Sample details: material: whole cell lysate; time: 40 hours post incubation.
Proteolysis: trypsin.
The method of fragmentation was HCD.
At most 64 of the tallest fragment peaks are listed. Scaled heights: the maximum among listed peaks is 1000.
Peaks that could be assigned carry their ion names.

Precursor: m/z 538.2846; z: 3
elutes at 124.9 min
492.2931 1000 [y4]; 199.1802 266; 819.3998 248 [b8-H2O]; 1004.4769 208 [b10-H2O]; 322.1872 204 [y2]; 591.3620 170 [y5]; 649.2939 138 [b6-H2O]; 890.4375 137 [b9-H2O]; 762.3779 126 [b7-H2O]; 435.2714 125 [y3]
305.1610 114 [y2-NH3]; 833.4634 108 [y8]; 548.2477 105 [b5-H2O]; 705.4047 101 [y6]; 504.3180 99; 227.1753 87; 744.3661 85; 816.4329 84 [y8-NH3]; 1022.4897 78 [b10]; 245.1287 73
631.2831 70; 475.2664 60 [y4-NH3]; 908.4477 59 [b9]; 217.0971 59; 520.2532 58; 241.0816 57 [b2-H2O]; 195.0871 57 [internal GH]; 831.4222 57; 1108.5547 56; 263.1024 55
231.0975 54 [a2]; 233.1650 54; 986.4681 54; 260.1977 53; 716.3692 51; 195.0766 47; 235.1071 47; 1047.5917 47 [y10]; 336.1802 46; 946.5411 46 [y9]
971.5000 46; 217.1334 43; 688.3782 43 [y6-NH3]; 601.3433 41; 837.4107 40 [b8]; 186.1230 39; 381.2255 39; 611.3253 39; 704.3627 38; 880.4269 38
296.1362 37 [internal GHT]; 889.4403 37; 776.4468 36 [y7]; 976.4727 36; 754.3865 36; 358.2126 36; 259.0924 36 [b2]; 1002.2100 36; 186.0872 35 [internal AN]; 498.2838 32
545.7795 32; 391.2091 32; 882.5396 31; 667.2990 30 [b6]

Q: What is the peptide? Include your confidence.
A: EELGHTLGANVGIFR (prob. 99%)

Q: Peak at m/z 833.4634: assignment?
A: The signal at m/z 833.4634 is annotated y8: the last 8 residues (GANVGIFR), charge 1+.

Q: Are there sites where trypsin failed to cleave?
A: None were missed.

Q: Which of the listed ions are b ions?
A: b2, b6, b8, b9 and b10.

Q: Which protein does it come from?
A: succinate dehydrogenase (CT2042, Q8KAV9), residues 443 to 457.